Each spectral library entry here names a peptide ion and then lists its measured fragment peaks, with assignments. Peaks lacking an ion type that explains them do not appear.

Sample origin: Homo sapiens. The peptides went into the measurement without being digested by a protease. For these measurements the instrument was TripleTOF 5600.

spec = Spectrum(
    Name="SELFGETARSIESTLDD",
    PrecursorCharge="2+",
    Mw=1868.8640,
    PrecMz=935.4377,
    ions=[(189.090, 24, "a2"), (217.082, 100, "b2"), (330.167, 68, "b3"), (362.158, 26, "y3"), (477.242, 22, "b4"), (661.262, 24, "y6-H2O"), (827.401, 30, "y15^2"), (963.496, 34, "a9"), (973.485, 21, "b9-H2O"), (991.489, 78, "b9"), (1050.530, 42, "a10"), (1060.502, 27, "b10-H2O"), (1078.511, 21, "b10"), (1163.612, 55, "a11"), (1191.590, 38, "b11"), (1207.573, 72, "y11"), (1320.669, 74, "b12"), (1389.639, 29, "b13-H2O"), (1393.664, 58, "y13"), (1407.669, 81, "b13"), (1490.691, 24, "b14-H2O")]
)
Certainty: 99%